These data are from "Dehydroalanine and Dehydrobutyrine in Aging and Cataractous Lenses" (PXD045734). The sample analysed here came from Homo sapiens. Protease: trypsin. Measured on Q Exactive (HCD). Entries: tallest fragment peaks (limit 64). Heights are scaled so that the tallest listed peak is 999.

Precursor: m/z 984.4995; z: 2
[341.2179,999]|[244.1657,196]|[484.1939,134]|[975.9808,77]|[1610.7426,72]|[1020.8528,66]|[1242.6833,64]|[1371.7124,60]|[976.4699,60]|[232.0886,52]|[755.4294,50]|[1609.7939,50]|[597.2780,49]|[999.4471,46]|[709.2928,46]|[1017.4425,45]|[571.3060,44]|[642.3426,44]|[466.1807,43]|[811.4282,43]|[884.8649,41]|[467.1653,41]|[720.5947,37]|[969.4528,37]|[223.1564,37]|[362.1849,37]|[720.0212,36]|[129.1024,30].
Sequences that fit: {"QW[+31.9898]HLEGSFPVLATEPPK": 0.90}
PTMs: dioxidation on W2; Chemical formula: C91H134N22O27; Calculated mass: 1966.9789 Da; Mass error: +2.8 ppm; Share of listed intensity explained: 80%; Backbone bonds with an ion: 10 of 16; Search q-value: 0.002; From protein: Beta-crystallin B1 (CRYBB1, P53674); Protein positions: 236-252; Observed mass: 1966.984 Da; Order taken from the database: Q1-W2, G6-F8, P9-V10, T13-E14, P16-K17
What each peak is:
129.1024  y1-H2O
244.1657  y2
341.2179  y3
466.1807  b3-H2O
467.1653  b3-NH3
484.1939  b3
571.3060  y5
597.2780  b4
642.3426  y6
709.2928  b5-NH3
755.4294  y7
811.4282  y15 2+
975.9808  prec-NH3 2+
1017.4425  b8
1242.6833  y12
1371.7124  y13
1610.7426  b14-NH3